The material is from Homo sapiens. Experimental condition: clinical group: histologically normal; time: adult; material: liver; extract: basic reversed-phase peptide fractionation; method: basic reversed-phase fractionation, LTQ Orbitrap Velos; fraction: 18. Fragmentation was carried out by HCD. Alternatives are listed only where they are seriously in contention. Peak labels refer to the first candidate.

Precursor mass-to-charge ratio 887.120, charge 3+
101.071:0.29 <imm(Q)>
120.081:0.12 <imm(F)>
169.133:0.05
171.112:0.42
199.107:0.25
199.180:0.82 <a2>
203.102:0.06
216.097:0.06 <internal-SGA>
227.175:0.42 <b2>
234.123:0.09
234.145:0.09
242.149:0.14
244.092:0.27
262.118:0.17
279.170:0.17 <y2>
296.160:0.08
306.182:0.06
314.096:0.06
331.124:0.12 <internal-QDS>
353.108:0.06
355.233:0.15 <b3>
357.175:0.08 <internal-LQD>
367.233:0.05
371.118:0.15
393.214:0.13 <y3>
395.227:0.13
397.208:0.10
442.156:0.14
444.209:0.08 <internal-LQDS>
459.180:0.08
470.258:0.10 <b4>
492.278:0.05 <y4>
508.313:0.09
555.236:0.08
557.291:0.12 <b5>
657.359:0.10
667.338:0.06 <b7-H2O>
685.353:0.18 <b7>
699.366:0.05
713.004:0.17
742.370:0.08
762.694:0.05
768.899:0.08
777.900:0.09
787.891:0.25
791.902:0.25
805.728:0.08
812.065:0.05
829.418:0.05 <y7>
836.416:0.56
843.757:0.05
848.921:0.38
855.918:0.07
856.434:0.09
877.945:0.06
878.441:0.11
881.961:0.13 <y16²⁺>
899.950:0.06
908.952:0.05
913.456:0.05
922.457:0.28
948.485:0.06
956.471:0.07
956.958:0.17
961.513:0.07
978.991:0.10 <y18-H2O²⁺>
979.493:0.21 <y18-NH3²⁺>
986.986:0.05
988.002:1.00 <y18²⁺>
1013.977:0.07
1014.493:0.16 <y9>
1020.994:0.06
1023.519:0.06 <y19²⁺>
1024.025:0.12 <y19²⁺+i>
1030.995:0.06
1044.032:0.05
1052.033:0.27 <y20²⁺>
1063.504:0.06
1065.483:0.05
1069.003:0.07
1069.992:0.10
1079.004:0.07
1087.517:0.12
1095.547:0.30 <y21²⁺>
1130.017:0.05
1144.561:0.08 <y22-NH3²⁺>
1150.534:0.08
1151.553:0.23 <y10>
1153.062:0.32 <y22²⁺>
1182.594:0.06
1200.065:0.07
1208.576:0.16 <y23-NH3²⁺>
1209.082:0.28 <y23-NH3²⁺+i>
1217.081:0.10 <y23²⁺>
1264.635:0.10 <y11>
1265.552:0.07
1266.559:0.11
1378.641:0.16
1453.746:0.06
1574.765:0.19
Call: LLQDSGAPDGTLNIIHGQHEAVNFI
Confidence in the match: confident
Other candidates: none close
Mods: none | Chemical formula: C117H183N33O38 | Monoisotopic mass: 2658.3402 Da | Cleavages seen: 14 of 24 | Organism: Homo sapiens | Neutral mass: 2658.338 Da | Stretches of unproven order: P8-D9, G10-I14, G17-Q18, H19-A21, F24-I25